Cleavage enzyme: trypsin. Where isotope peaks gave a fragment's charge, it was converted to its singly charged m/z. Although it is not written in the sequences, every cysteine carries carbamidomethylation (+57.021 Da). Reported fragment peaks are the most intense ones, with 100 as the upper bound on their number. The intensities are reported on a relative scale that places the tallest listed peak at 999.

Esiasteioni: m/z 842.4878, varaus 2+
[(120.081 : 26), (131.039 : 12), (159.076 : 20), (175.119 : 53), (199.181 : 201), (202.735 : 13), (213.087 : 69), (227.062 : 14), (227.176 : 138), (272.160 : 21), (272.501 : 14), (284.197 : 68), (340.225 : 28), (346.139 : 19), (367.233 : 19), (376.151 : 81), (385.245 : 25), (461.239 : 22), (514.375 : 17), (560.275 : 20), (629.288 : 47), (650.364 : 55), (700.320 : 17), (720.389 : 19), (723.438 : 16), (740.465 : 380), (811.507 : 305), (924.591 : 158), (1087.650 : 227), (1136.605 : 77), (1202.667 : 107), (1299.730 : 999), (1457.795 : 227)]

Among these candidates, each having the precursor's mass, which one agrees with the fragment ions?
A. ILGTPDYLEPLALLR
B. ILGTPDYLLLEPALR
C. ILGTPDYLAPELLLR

ILGTPDYLAPELLLR (C).

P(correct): 99%
Identified fragments: 175.12 = y1, 514.38 = y4, 740.47 = y6, 811.51 = y7, 924.59 = y8, 1087.65 = y9, 1202.67 = y10, 1299.73 = y11, 650.36 = y11^2+, 1457.80 = y13, 227.18 = b2, 284.20 = b3, 385.25 = b4, 723.44 = y6-NH3, 720.39 = y13-H2O^2+, 367.23 = b4-H2O, 199.18 = a2, 159.08 = internal GT, 213.09 = internal PD, 272.16 = internal LGT, 376.15 = internal PDY, 560.28 = internal PDYLA